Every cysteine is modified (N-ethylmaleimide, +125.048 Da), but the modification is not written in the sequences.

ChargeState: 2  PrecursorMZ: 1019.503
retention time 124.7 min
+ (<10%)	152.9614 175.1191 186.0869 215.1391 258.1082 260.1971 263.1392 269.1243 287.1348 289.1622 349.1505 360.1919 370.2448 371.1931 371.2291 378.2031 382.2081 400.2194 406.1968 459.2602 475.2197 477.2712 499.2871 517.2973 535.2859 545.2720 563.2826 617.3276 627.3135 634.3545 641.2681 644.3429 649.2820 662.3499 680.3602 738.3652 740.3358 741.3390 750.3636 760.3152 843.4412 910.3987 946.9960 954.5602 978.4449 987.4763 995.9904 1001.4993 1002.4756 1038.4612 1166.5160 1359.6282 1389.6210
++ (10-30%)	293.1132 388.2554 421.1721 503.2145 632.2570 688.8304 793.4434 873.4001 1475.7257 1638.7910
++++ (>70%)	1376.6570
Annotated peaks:
- y1, 175.1191
- y3, 289.1622
- y8, 910.3987
- y9, 1038.4612
- y10, 1166.5160
- y12, 1376.6570
- y12^2, 688.8304
- y13, 1475.7257
- y13^2, 738.3652
- y14, 1638.7910
- b2, 186.0869
- b3, 287.1348
- b4, 400.2194
- b5, 563.2826
- b6, 662.3499
- y12-NH3, 1359.6282
- b3-H2O, 269.1243
- b4-H2O, 382.2081
- b5-H2O, 545.2720
- b6-H2O, 644.3429
- a5, 535.2859
- a6, 634.3545
- internal-TL, 215.1391
- internal-YV, 263.1392
- internal-YVP, 360.1919
- internal-TLY, 378.2031
- internal-TLYV, 477.2712
Putative peptide: GQTLYVPLQQQQSYDGGR, probability 99%
Modifications: none | Molecular formula: C88H136N26O30 | Calculated monoisotopic mass: 2036.9916 Da | Backbone bonds with an ion: 10 of 17 | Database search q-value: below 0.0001 | Neutral mass: 2036.991 Da

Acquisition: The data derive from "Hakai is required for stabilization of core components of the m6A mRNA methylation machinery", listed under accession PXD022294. The sample comes from Drosophila melanogaster. Recorded for this sample: strain: S2R+; material: cells; genotype: control knockdown (lacZ dsRNA). Proteins were proteolysed with trypsin. Acquired on Q Exactive Plus with HCD.